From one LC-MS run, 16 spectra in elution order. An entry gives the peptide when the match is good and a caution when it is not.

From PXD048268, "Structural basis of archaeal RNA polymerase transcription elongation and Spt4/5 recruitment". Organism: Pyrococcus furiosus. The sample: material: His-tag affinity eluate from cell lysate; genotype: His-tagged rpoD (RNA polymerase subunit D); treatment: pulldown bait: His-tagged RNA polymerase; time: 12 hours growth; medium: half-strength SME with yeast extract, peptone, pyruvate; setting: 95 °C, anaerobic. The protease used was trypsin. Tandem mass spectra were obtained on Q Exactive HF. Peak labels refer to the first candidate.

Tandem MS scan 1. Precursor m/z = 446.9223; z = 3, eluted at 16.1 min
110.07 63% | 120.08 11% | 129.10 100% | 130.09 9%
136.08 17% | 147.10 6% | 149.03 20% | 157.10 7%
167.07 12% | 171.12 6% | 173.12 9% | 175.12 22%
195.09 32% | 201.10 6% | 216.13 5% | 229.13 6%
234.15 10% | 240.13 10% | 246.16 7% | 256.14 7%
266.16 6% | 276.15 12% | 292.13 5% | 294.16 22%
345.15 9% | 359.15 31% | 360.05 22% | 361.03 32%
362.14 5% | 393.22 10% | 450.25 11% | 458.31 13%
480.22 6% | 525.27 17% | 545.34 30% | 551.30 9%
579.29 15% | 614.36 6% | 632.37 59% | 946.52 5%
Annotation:
- 246.16: y2 +AR
- 458.31: y4 +VL
- 545.34: y5 +S
- 632.37: y6 +S
- 946.52: y9 +GEK
- 195.09: b2 +HG
- 294.16: b3 +V
- 393.22: b4 +V
- 450.25: b5 +G
- 579.29: b6 +E
- 229.13: y2-17
- 614.36: y6-18
- 276.15: b3-18
- 266.16: a3
- 129.10: internal-GV-28
- 157.10: internal-GV
- 216.13: internal-KS
- 110.07: imm(H)
Peptide call: HGVVGEKSSVLAR (99%)
Mods: none
Share of listed intensity explained: 59%
Backbone bonds with an ion: 9 of 12
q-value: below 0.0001
Source protein: DNA-directed RNA polymerase subunit Rpo1C (rpo1C, Q8U0M5)
Residues whose order the peaks leave open: H1-G2, V10-L11, A12-R13

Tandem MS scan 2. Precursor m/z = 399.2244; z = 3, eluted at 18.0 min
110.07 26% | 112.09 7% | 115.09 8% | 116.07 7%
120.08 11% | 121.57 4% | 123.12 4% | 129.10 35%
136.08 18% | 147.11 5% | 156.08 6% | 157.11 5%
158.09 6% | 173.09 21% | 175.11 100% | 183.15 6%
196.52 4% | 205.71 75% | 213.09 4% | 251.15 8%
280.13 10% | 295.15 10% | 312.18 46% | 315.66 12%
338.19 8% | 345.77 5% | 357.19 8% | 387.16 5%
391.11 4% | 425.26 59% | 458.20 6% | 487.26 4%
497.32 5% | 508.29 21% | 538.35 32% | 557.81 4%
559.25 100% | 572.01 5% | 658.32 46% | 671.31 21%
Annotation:
- 312.18: y2 +HR
- 425.26: y3 +I
- 538.35: y4 +L
- 173.09: b2 +TA
- 559.25: b5 +RDD
- 280.13: b5(2+)
- 658.32: b6 +V
- 157.11: y1-18
- 158.09: y1-17
- 295.15: y2-17
- 251.15: internal-IH
- 387.16: internal-RDD
- 110.07: imm(H)
- 112.09: imm(R-17)
Peptide call: TARDDVLIHR (99%)
Mods: none
Share of listed intensity explained: 49%
Backbone bonds with an ion: 5 of 9
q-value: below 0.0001
Source protein: Uncharacterized protein (PFDSM3638_01060, A0A5C0XMC2)
Residues whose order the peaks leave open: T1-A2, R3-D5, H9-R10

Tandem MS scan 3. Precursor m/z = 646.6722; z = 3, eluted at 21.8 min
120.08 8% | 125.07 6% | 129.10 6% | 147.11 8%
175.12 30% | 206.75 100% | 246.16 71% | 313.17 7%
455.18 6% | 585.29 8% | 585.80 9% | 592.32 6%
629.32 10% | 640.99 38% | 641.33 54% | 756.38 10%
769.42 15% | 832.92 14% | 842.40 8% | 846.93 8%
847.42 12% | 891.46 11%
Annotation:
- 175.12: y1 +R
- 246.16: y2 +A
- 756.38: y6
- 585.29: y9(2+) +REQ
- 891.46: y15(2+)
- 769.42: b7
- 846.93: b14(2+)
- 832.92: y14-18(2+)
- 640.99: precursor-17(3+)
- 120.08: imm(F)
- 585.80: y9(2+) iso1
Peptide call: RVTSPLDREQPHFEAR (90%)
Mods: none
Share of listed intensity explained: 50%
Backbone bonds with an ion: 5 of 15
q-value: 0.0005
Source protein: DNA-directed RNA polymerase subunit beta (PF1564, Q8U0M3)
Residues whose order the peaks leave open: V2-D7, R8-Q10, P11-E14

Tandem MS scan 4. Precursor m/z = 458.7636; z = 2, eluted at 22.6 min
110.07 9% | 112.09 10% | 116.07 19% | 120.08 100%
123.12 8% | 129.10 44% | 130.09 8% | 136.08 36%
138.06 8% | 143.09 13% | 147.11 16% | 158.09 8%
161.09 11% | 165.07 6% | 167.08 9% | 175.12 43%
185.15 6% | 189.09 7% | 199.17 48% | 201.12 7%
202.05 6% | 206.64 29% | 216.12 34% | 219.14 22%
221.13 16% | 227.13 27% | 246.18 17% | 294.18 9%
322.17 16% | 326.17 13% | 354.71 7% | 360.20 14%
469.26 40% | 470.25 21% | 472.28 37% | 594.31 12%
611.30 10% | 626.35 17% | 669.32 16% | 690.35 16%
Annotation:
- 147.11: y1 +K
- 246.18: y2 +V
- 472.28: y4 +PE
- 690.35: y6 +AM(ox)
- 129.10: y1-18
- 130.09: y1-17
- 626.35: y6-64
Peptide call: LLAM(ox)PEVK (90%)
Mods: oxidation on M4
Share of listed intensity explained: 19%
Backbone bonds with an ion: 4 of 7
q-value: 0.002
Source protein: AsnC family transcriptional regulator (PFDSM3638_05135, A0A5C0XQ84)
Residues whose order the peaks leave open: A3-M4, P5-E6

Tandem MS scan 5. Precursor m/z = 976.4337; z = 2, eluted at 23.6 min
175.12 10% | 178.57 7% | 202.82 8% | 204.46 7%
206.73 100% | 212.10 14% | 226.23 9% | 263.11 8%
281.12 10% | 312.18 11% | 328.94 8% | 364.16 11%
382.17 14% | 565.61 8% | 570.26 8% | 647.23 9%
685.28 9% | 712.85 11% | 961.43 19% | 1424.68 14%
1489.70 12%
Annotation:
- 175.12: y1 +R
- 312.18: y2 +H
- 570.26: y4 +EE
- 685.28: y5 +D
- 961.43: y7 +YL
- 212.10: b2 +NP
- 281.12: b3-18
- 382.17: b4-18
Peptide call: NPSTPM(ox)M(ox)TVYLDEEHR (90%)
Mods: oxidation on M6 and oxidation on M7
Share of listed intensity explained: 31%
Backbone bonds with an ion: 6 of 15
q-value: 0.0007
Source protein: DNA-directed RNA polymerase subunit Rpo1C (rpo1C, Q8U0M5)
Residues whose order the peaks leave open: N1-P2, S3-V9, Y10-L11

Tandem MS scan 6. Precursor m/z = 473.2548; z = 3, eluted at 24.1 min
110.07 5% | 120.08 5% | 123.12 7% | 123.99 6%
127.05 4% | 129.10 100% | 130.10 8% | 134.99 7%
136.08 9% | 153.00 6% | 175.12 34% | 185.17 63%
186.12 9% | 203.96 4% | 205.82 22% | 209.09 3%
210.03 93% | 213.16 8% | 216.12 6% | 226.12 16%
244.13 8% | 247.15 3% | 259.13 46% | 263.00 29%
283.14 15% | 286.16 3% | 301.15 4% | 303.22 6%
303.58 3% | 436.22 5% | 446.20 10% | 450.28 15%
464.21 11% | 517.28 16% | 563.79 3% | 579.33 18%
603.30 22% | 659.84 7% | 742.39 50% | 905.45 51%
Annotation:
- 175.12: y1 +R
- 303.22: y2 +K
- 450.28: y3 +F
- 579.33: y4 +E
- 742.39: y5 +Y
- 905.45: y6 +Y
- 517.28: y7(2+) +K
- 603.30: y9(2+) +GD
- 659.84: y10(2+) +I
- 213.16: b2 +VI
- 185.17: a2
- 244.13: internal-DK
- 301.15: internal-GDK
- 464.21: internal-GDKY
- 120.08: imm(F)
- 136.08: imm(Y)
Peptide call: VIGDKYYEFKR (99%)
Mods: none
Share of listed intensity explained: 44%
Backbone bonds with an ion: 9 of 10
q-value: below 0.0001
Source protein: DNA-directed RNA polymerase subunit Rpo10 (rpo10, P60292)
Residues whose order the peaks leave open: G3-D4

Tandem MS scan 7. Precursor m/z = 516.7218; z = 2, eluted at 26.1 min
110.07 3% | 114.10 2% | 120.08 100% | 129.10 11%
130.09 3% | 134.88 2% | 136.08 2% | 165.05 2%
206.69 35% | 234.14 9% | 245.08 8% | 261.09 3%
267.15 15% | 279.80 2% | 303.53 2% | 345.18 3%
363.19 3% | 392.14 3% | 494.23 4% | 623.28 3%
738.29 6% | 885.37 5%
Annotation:
- 234.14: y2 +SK
- 363.19: y3 +E
- 494.23: y4 +M
- 623.28: y5 +E
- 738.29: y6 +D
- 885.37: y7 +F
- 129.10: y1-18
- 130.09: y1-17
- 345.18: y3-18
- 267.15: a2
- 245.08: internal-DE
- 261.09: internal-EM
- 392.14: internal-FDE
- 120.08: imm(F)
Peptide call: FFDEMESK (99%)
Mods: none
Share of listed intensity explained: 77%
Backbone bonds with an ion: 6 of 7
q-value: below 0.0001
Source protein: Uncharacterized protein (PFDSM3638_04585, A0A5C0XNS3)
Residues whose order the peaks leave open: S7-K8

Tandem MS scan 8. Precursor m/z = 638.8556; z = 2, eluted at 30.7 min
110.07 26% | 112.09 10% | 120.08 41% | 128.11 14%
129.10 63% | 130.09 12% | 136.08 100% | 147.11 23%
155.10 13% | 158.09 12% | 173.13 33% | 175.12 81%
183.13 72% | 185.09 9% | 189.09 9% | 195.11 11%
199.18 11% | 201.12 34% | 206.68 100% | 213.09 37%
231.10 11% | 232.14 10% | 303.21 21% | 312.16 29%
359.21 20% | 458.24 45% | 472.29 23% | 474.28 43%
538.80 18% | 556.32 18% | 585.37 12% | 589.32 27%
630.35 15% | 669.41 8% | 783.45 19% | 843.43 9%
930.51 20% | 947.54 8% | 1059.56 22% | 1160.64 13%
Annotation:
- 175.12: y1 +R
- 947.54: y7
- 474.28: y7(2+)
- 538.80: y8(2+) +E
- 589.32: y9(2+) +T
- 201.12: b2 +VT
- 158.09: y1-17
- 556.32: y4-17
- 669.41: y5-17
- 783.45: y6-17
- 930.51: y7-17
- 1059.56: y8-17
- 312.16: b3-18
- 173.13: a2
- 630.35: precursor-17(2+)
- 112.09: imm(R-17)
- 120.08: imm(F)
Peptide call: VTEFNIERLR (90%)
Mods: none
Share of listed intensity explained: 40%
Backbone bonds with an ion: 4 of 9
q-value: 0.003
Residues whose order the peaks leave open: F4-L9

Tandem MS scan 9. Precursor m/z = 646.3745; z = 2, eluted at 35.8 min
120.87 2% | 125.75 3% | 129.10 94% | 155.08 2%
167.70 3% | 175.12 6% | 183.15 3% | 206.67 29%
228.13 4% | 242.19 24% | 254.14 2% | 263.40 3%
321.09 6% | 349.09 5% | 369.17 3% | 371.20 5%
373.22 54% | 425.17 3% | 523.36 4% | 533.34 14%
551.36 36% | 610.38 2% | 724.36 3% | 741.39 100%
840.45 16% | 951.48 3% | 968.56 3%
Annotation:
- 175.12: y1 +R
- 373.22: y3 +PT
- 741.39: y7
- 371.20: y7(2+)
- 840.45: y8 +V
- 968.56: y9 +K
- 551.36: b5
- 724.36: y7-17
- 533.34: b5-18
- 523.36: a5
- 155.08: internal-PG
- 242.19: internal-LK
Peptide call: (pyro)-QVLKVPGVDPTR (90%)
Mods: cyclisation to pyroglutamate on the N-terminus
Share of listed intensity explained: 62%
Backbone bonds with an ion: 5 of 11
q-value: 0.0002
Source protein: DNA-directed RNA polymerase subunit Rpo1C (rpo1C, Q8U0M5)
Residues whose order the peaks leave open: Q1-L3, P6-D9, P10-T11

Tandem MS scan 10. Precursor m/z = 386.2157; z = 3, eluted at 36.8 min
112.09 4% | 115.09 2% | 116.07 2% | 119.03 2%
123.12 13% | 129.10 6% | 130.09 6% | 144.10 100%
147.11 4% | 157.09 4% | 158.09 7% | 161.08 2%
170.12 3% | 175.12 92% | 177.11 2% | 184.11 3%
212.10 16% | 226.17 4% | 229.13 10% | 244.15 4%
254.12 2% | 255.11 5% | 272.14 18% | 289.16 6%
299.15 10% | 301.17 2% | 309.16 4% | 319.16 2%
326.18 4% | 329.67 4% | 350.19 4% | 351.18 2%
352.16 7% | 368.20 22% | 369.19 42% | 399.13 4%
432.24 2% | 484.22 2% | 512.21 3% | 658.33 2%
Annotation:
- 175.12: y1 +R
- 289.16: y2 +N
- 244.15: y4(2+) +VV
- 158.09: y1-17
- 272.14: y2-17
- 432.24: y8-18(2+)
- 112.09: imm(R-17)
Peptide call: KM(ox)GHVTVVNR (90%)
Mods: oxidation on M2
Share of listed intensity explained: 31%
Backbone bonds with an ion: 3 of 9
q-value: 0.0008
Source protein: N5-carboxyaminoimidazole ribonucleotide synthase (purK, A0A5C0XPM8)
Residues whose order the peaks leave open: K1-T6

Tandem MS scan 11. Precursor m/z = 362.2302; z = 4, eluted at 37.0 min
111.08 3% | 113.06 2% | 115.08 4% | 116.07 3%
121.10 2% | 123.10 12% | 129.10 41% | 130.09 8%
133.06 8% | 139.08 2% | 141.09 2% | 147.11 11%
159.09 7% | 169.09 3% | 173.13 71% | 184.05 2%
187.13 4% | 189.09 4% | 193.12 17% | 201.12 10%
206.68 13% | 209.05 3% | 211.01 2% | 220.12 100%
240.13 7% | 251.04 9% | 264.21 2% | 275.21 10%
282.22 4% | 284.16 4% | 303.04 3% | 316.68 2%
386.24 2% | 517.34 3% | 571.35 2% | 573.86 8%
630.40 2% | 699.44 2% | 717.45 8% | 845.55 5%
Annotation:
- 147.11: y1 +K
- 275.21: y2 +K
- 517.34: y4 +IE
- 717.45: y6 +SL
- 845.55: y7 +K
- 573.86: y10(2+) +STI
- 630.40: y11(2+) +L
- 129.10: y1-18
- 386.24: y3-18
- 699.44: y6-18
Peptide call: VSLSTIKSLIEKK (90%)
Mods: none
Share of listed intensity explained: 23%
Backbone bonds with an ion: 7 of 12
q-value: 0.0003
Source protein: DNA-directed RNA polymerase subunit Rpo1C (rpo1C, Q8U0M5)
Residues whose order the peaks leave open: V1-S2, S4-I6, S8-L9, I10-E11

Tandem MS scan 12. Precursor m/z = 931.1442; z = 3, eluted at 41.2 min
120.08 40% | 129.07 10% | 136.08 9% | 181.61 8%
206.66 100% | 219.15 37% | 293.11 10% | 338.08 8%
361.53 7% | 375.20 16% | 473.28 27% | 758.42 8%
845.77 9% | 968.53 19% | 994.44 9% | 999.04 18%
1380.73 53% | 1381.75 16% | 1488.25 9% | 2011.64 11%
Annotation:
- 473.28: y4
- 758.42: y7 +AVD
- 968.53: y9 +PL
- 1380.73: y13
- 375.20: b3 +FVQ
- 219.15: a2
- 120.08: imm(F)
Peptide call: FVQLDEPAM(ox)LNHPSEVPLAVDAINR (60%); another sequence or form (40%)

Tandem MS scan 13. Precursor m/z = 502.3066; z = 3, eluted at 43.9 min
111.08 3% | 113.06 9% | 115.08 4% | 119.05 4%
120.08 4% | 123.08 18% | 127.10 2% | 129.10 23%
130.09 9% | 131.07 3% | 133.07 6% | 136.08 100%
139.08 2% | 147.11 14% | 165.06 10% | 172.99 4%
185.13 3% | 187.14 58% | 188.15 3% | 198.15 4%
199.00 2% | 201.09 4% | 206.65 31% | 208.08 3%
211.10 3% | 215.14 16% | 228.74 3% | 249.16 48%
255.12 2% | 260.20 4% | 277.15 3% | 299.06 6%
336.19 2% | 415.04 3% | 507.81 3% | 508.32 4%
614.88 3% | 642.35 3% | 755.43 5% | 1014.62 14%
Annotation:
- 147.11: y1 +K
- 260.20: y2 +L
- 187.14: y3(2+) +L
- 1014.62: y9
- 507.81: y9(2+)
- 614.88: y11(2+) +TI
- 277.15: b2 +YI
- 129.10: y1-18
- 130.09: y1-17
- 249.16: a2
- 185.13: internal-IA
- 201.09: internal-AE
- 215.14: internal-IT
- 136.08: imm(Y)
Peptide call: YITIAEAKELLLK (90%)
Mods: none
Share of listed intensity explained: 67%
Backbone bonds with an ion: 5 of 12
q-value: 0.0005
Source protein: DNA-directed RNA polymerase subunit Rpo4 (rpo4, Q8U216)
Residues whose order the peaks leave open: Y1-I2, T3-I4, A5-L10

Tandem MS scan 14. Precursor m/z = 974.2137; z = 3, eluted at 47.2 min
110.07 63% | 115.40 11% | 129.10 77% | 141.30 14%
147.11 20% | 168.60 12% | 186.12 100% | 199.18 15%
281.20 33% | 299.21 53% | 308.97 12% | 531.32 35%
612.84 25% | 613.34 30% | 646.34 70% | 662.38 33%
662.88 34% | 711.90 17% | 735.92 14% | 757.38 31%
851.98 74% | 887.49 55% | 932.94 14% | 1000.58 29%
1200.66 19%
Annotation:
- 147.11: y1 +K
- 531.32: y5
- 646.34: y6 +D
- 887.49: y8 +LQ
- 1000.58: y9 +L
- 1200.66: y11 +AE
- 299.21: b3 +GKL
- 612.84: b11(2+)
- 662.38: b12(2+) +V
- 129.10: y1-18
- 757.38: y7-17
- 281.20: b3-18
- 110.07: imm(H)
- 613.34: b11(2+) iso1
- 662.88: b12(2+) iso1
Peptide call: GKLIGYDIHLNVVLANAELLQDGEVVK (90%)
Mods: none
Share of listed intensity explained: 68%
Backbone bonds with an ion: 9 of 26
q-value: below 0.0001
Source protein: Putative snRNP Sm-like protein (PF1542, Q8U0P4)
Residues whose order the peaks leave open: G1-L3, I4-N11, V13-N16, A17-E18, L20-Q21, G23-V26

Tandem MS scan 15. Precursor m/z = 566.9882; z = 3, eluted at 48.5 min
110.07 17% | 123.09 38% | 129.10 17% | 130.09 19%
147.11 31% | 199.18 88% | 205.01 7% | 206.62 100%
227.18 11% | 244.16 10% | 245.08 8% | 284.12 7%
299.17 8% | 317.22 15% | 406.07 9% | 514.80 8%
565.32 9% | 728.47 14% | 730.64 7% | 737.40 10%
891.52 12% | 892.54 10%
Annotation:
- 147.11: y1 +K
- 317.22: y3 +GI
- 728.47: y7
- 891.52: y8 +Y
- 514.80: y9(2+) +H
- 565.32: y10(2+) +T
- 227.18: b2 +LI
- 129.10: y1-18
- 130.09: y1-17
- 199.18: a2
- 245.08: internal-ED
- 110.07: imm(H)
Peptide call: LIEDVTHYLNALGIK (99%)
Mods: none
Share of listed intensity explained: 55%
Backbone bonds with an ion: 7 of 14
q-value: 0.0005
Source protein: Vitamin B12-dependent ribonucleoside-diphosphate reductase (rnr, E7FHX6)
Residues whose order the peaks leave open: E3-V5, L9-L12, G13-I14

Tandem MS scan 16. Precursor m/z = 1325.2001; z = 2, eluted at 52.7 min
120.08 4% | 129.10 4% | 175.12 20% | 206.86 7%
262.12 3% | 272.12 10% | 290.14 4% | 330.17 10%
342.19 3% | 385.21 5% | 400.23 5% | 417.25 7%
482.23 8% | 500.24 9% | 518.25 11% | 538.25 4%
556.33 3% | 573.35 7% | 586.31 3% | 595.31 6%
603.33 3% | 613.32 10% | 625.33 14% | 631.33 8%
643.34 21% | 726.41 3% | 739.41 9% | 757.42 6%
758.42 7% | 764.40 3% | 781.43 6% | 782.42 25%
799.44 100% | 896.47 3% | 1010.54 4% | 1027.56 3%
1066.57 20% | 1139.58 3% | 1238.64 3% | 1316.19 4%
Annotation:
- 175.12: y1 +R
- 417.25: y3 +LE
- 573.35: y4 +R
- 799.44: y6 +PE
- 1027.56: y8 +ID
- 758.42: y12(2+)
- 896.47: y14(2+) +FE
- 1066.57: y17(2+) +LIN
- 290.14: b3 +STT
- 518.25: b5 +LD
- 631.33: b6 +L
- 781.43: y6-18
- 782.42: y6-17
- 1010.54: y8-17
- 1139.58: y9-17
- 1238.64: y10-17
- 272.12: b3-18
- 385.21: b4-18
- 500.24: b5-18
- 613.32: b6-18
- 726.41: b7-18
- 603.33: a6
- 1316.19: precursor-18(2+)
- 262.12: internal-NF
- 330.17: internal-TLD
- 625.33: internal-PERLE
- 120.08: imm(F)
Peptide call: STTLDLINFEFIVEIDPERLER (90%)
Mods: none
Share of listed intensity explained: 79%
Backbone bonds with an ion: 10 of 21
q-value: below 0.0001
Source protein: DNA-directed RNA polymerase subunit Rpo1C (rpo1C, Q8U0M5)
Residues whose order the peaks leave open: S1-T3, L4-D5, I7-N8, F9-E10, F11-E14, I15-D16, P17-E18, L20-E21